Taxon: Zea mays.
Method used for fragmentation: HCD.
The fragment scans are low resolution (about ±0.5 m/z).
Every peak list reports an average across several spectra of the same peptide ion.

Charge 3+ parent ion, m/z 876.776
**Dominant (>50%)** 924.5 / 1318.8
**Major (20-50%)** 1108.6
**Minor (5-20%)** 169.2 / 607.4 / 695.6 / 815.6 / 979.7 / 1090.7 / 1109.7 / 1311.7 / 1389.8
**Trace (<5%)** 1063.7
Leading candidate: RYTDAMWITTAPIEDISFVAATR
Estimated confidence: strong
PTMs: none; Matched intensity: 88%; Bonds covered: 6 of 22; Order not fixed by the main ion series: R1-A5, M6-W7, I8-T10, P12-I13, D15-R23
Fragment annotation:
m/z 1318.8: y12+
m/z 924.5: b7+
m/z 1108.6: y10+
m/z 979.7: y9+
m/z 1389.8: y13+
m/z 1109.7: y10+ iso1
m/z 607.4: b5+
m/z 1090.7: y10-H2O+